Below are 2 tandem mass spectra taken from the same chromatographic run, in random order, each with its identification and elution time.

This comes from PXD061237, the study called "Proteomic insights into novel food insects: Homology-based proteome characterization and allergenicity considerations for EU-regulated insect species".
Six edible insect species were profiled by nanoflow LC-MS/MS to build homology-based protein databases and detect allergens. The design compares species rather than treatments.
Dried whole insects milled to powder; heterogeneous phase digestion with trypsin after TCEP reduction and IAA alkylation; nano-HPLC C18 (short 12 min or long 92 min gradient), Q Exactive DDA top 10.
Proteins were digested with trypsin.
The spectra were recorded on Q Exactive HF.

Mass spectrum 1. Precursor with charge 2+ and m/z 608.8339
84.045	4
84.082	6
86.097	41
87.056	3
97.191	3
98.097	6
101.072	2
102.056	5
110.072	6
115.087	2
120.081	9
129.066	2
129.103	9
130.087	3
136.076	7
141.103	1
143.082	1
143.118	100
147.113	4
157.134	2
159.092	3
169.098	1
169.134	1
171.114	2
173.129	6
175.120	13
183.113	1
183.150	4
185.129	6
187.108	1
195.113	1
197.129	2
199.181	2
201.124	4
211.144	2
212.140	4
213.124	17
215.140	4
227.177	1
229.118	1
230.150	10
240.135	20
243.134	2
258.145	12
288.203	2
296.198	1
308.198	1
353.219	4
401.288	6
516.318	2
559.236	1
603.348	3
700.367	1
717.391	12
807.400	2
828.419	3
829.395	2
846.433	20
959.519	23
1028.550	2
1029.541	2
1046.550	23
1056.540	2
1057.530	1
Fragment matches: y1 +R 175.120; y2 +L 288.203; y3 +L 401.288; y4 +D 516.318; y5 +S 603.348; y6 +N 717.391; y7 +E 846.433; y8 +I 959.519; y9 +S 1046.550; b1 +(+57.02)-L 171.114; b2 +S 258.145; y6-NH3 700.367; y7-H2O 828.419; b2-H2O 240.135; b3-H2O 353.219; a1 143.118; a2 230.150; int SI-CO 173.129; int SI-H2O 183.113; int LL-CO 199.181; int SI 201.124; int IE-CO 215.140; int LL 227.177; int DL 229.118; int IE 243.134; Imm-E-H2O 84.045; Imm-L/I 86.097; Imm-N 87.056; Imm-E 102.056
Top hit: (+57.02)-LSIENSDLLR - strong
Eluted at 35.0 min

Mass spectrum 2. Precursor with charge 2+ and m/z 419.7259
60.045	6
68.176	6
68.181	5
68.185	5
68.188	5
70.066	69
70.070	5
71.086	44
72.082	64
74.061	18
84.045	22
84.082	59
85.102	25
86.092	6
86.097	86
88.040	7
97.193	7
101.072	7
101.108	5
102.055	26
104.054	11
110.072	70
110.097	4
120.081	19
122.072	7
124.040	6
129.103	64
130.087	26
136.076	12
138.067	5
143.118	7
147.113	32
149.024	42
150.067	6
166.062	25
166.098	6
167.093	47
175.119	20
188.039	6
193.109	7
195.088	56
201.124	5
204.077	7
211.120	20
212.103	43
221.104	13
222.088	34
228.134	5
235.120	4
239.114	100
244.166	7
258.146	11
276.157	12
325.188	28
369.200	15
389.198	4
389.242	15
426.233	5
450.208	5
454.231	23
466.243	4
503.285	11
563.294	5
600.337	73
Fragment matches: y1 +K 147.113; y2 +E 276.157; y3 +L 389.242; y4 +N 503.285; y5 +P 600.337; y6(2+) +H 369.200; b2 +TH 239.114; b4 +PN 450.208; b5 +L 563.294; y1-H2O 129.103; y1-NH3 130.087; y2-H2O 258.146; b2-H2O 221.104; a1 74.061; a2 211.120; int PN 212.103; int NL 228.134; int HP 235.120; int PNL 325.188; int PNLE 454.231; Imm-P 70.066; Imm-E-H2O 84.045; Imm-K-NH3 84.082; Imm-L/I 86.097; Imm-K 101.108; Imm-E 102.055; Imm-H 110.072
Top hit: THPNLEK - very strong
Eluted at 17.4 min